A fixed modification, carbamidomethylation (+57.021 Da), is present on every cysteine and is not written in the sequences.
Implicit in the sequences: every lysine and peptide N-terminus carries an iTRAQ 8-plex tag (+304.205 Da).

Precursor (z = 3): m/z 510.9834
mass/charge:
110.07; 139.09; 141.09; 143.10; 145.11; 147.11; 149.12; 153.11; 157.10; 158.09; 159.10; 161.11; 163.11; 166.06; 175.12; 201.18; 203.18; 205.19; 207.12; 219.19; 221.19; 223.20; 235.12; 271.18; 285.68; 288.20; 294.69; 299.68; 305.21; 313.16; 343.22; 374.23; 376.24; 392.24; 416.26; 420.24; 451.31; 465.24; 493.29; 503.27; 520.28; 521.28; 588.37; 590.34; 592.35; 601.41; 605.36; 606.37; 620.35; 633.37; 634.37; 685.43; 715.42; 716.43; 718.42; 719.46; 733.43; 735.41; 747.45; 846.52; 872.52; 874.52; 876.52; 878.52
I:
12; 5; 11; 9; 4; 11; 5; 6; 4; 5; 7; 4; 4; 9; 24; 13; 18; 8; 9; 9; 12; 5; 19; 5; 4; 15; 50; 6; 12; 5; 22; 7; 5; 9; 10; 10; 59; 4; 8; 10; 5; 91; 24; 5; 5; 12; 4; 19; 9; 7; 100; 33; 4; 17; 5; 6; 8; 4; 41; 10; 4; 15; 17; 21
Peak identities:
110.07 → H immonium
207.12 → int(PH-CO)
235.12 → int(PH)
294.69 → y2(2+)
343.22 → y3(2+)
392.24 → b1
451.31 → y1
493.29 → a2
503.27 → b2-H2O
521.28 → b2
588.37 → y2
606.37 → a3
634.37 → b3
685.43 → y3
719.46 → a4
747.45 → b4
846.52 → b5
Proposed peptide: SEIIVPHK, 99%
PTMs: only the fixed ones | Elemental formula: C56[13C]14H119N17[15N]2O18 | Theoretical neutral mass: 1529.9391 Da | Bond coverage: 7 of 7 | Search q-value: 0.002 | Measured neutral mass: 1529.928 Da

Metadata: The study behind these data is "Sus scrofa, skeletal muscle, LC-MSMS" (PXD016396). Species sampled: Sus scrofa domesticus. Sample conditions: run type: fraction series; strain: Duroc x Landrace x Large White crossbred; material: longissimus dorsi skeletal muscle; multiplexed diets: control (1.31% lysine), lysine deficiency (0.83% lysine), lysine rescue, pooled reference; fraction: 14. Enzymatic digestion was performed using trypsin. Recorded with HCD fragmentation (instrument: Orbitrap Fusion).